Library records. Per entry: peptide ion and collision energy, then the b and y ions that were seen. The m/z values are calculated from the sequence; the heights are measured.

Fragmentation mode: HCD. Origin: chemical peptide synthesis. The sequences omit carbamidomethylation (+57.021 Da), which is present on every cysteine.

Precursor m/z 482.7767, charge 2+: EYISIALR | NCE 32
175.119 14 y1
288.203 5 y2
293.113 12 b2
359.240 29 y3
472.324 20 y4
559.356 100 y5
672.440 47 y6
835.504 2 y7

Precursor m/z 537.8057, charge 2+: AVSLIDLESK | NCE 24
171.113 34 b2
234.145 4 y2
258.145 10 b3
363.187 2 y3
371.229 4 b4
452.753 6 y8 2+
476.271 4 y4
484.313 2 b5
502.287 2 y9 2+
591.298 18 y5
704.383 35 y6
817.467 12 y7
904.499 100 y8

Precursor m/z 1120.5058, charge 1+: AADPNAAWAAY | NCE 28
182.081 1 y1
253.118 2 y2
324.155 2 y3
469.204 26 b5
510.235 4 y4
540.241 64 b6
611.278 100 b7
797.358 68 b8
863.405 12 y8
868.395 57 b9
939.432 29 b10
978.432 1 y9

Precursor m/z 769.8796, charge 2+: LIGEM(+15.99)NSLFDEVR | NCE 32
175.119 33 y1
227.175 48 b2
274.187 52 y2
284.197 22 b3
403.230 49 y3
413.239 9 b4
518.257 51 y4
560.275 3 b5
563.763 12 y9 2+
628.285 2 y10 2+
656.796 3 y11 2+
665.325 100 y5
674.318 2 b6
713.338 12 y12 2+
761.350 4 b7
778.409 62 y6
865.441 51 y7
979.484 58 y8
1126.520 24 y9
1255.562 5 y10
1312.584 64 y11
1425.668 2 y12

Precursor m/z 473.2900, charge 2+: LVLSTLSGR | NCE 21
213.160 54 b2
232.140 2 y2
319.172 6 y3
326.244 10 b3
367.214 9 y7 2+
413.276 3 b4
416.748 1 y8 2+
432.257 7 y4
533.304 12 y5
620.336 37 y6
733.420 100 y7
832.489 4 y8

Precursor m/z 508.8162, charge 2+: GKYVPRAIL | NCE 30
132.102 7 y1
186.124 50 b2
285.192 3 y5 2+
349.187 20 b3
443.269 6 b8 2+
448.255 16 b4
480.305 4 y8 2+
569.377 72 y5
668.445 39 y6
701.409 1 b6
831.509 100 y7
885.531 3 b8